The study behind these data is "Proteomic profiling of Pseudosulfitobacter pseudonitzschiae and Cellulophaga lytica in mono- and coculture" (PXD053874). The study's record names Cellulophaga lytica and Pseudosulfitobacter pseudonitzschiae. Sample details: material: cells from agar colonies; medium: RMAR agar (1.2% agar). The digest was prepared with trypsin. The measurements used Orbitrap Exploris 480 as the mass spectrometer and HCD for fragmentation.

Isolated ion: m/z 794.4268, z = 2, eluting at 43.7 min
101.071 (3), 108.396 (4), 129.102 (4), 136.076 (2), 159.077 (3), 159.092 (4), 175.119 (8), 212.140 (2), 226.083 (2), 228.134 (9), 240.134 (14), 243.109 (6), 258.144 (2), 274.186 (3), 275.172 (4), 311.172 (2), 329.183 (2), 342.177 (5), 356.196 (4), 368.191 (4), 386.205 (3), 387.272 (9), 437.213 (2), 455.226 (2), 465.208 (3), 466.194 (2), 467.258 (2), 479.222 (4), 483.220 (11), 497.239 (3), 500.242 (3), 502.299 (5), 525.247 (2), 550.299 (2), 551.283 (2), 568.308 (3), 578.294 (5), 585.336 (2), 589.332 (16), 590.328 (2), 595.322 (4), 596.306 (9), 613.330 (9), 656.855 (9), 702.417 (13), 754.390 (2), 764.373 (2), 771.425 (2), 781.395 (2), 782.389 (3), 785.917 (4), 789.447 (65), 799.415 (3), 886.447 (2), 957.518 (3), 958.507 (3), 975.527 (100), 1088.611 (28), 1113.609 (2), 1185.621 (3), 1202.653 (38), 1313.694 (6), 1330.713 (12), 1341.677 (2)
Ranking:
1) GTVQNLWSLSDIVR | 99%
Formula: C70H114N20O22 | Calculated mass: 1586.8417 Da | Cleavages seen: 12 of 13 | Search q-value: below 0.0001 | From protein: Carboxyl-terminal protease (Celly_0783, F0RCD8)
Fragment matches:
175.119: y1
274.186: y2
387.272: y3
502.299: y4
589.332: y5
702.417: y6
789.447: y7
975.527: y8
1088.611: y9
1202.653: y10
1330.713: y11
159.077: b2
258.144: b3
386.205: b4
500.242: b5
613.330: b6
799.415: b7
886.447: b8
957.518: y8-H2O
958.507: y8-NH3
1185.621: y10-NH3
1313.694: y11-NH3
656.855: y11-H2O(2+)
240.134: b3-H2O
368.191: b4-H2O
483.220: b5-NH3
595.322: b6-H2O
596.306: b6-NH3
781.395: b7-H2O
782.389: b7-NH3
585.336: a6
785.917: precursor-NH3(2+)
228.134: VQ internal
243.109: QN internal
311.172: TVQ-H2O internal
329.183: TVQ internal
342.177: VQN internal
356.196: QNL internal
101.071: imm(Q)
159.092: imm(W)